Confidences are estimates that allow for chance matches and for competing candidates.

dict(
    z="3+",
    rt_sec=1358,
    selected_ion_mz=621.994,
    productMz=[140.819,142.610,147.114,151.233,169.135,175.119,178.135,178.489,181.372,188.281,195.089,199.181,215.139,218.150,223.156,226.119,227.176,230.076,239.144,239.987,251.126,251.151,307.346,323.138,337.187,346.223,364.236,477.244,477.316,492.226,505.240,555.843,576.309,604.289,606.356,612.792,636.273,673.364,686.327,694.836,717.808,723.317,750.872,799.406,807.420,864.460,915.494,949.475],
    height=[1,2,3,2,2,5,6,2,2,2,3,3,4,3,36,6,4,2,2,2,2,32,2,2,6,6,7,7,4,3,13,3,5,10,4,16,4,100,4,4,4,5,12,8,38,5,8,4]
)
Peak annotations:
175.12 y1
477.24 y4
576.31 y5
673.36 y6
337.19 y6^2+
915.49 y8
750.87 y13^2+
807.42 y14^2+
251.15 b2
364.24 b3
477.32 b4
606.36 b5
949.48 b8
346.22 b3-H2O
223.16 a2
199.18 int(II-CO)
227.18 int(II)
230.08 int(ND)
Top hit: HIILENNDNKPVTNSR
Conf.: secure, 99%
Mods: none
Elemental formula: C78H130N26O27
Monoisotopic mass: 1862.9599 Da
Neutral mass: 1862.960 Da

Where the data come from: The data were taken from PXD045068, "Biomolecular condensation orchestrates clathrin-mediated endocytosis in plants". The sample was prepared from Arabidopsis thaliana. The study asks how the disordered TPLATE complex subunits AtEH1 and AtEH2 drive biomolecular condensation during clathrin-mediated endocytosis in plants. Proximity labelling with AtEH1 fused to TurboID in Arabidopsis cell suspension cultures identified proximal proteins, compared against a large set of TurboID experiments with unrelated baits. Sample details: strain: PSB-D; material: cell suspension culture. The digest was prepared with trypsin. Measured on Q Exactive.